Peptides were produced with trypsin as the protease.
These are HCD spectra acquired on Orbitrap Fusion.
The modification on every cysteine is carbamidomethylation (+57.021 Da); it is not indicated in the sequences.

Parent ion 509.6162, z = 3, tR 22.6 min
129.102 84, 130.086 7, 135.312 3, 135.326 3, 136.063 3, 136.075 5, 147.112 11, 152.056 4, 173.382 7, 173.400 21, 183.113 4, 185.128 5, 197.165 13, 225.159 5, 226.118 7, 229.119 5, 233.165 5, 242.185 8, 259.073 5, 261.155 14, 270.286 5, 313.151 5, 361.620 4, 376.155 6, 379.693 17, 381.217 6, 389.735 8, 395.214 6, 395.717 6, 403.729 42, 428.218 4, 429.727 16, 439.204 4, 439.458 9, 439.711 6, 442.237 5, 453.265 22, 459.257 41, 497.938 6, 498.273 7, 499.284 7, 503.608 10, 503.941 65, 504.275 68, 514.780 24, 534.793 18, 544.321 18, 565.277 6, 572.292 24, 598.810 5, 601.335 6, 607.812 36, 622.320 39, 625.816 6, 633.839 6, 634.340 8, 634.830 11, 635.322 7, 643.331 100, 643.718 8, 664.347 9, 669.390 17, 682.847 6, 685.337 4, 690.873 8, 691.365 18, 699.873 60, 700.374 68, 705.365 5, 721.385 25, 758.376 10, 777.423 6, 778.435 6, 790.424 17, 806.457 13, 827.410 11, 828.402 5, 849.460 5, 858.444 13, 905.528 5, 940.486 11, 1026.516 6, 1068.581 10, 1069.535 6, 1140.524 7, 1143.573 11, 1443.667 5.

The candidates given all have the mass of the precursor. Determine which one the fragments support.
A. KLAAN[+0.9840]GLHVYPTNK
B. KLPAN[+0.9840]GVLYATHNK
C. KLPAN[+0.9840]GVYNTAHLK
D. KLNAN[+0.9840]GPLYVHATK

KLAAN[+0.9840]GLHVYPTNK, listed as A. Matched b and y ions: 24 for A, 7 for B, 5 for C and 5 for D.

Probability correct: 99%
Identified fragments: 643.33 y12++, 129.10 y1-H2O, 700.37 y13++ M+1, 504.28 precursor-NH3+++ M+1, 503.94 precursor-NH3+++, 699.87 y13++, 403.73 b8++, 459.26 y4, 622.32 y5, 607.81 y11++, 721.39 y6, 514.78 y9++, 572.29 y10++, 453.27 b9++, 534.79 b10++, 691.37 y13-NH3++, 669.39 b7, 429.73 y7++, 261.16 y2, 806.46 b8, 858.44 y7, 147.11 y1, 1143.57 y10, 503.61 precursor-H2O+++, 1068.58 b10, 634.34 b12++ M+1, 242.19 b2, 690.87 b13++, 499.28 b5, 130.09 y1-NH3, 633.84 b12++, 395.21 b8-NH3++, 313.15 int(PTN), 905.53 b9, 136.08 imm Y, 185.13 int(LA), 598.81 y11-H2O++, 225.16 b2-NH3